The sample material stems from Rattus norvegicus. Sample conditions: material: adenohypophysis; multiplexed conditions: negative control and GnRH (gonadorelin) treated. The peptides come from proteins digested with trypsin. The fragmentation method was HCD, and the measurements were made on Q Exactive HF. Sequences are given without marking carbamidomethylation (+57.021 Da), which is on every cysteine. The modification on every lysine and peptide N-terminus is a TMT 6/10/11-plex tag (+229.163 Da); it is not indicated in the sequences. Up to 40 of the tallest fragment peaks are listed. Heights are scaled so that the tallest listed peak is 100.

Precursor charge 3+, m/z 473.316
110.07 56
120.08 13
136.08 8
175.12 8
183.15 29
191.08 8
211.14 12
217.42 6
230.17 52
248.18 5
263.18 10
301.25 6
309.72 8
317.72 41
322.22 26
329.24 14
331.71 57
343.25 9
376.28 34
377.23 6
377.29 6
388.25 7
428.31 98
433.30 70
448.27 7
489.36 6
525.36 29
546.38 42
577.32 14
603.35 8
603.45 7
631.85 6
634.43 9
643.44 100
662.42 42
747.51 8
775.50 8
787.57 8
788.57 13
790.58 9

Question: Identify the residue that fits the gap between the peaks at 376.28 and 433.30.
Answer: Difference 57.02, in line with glycine (G) (residue mass 57.02).

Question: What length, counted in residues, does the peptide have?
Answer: The peptide is 9 residues long.

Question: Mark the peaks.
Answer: y1+ 376.28, y2+ 433.30, y3+ 546.38, y4+ 643.44, y4++ 322.22, b1+ 329.24, b2+ 428.31, b3+ 525.36, b4+ 662.42, b4++ 331.71, b5+ 775.50, b5++ 388.25, a1+ 301.25, a4+ 634.43, a5+ 747.51, internal LP-CO 183.15, internal LP 211.14, Imm-H 110.07, tag ion 230.17

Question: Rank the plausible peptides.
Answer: VVPHLPLGK - near certain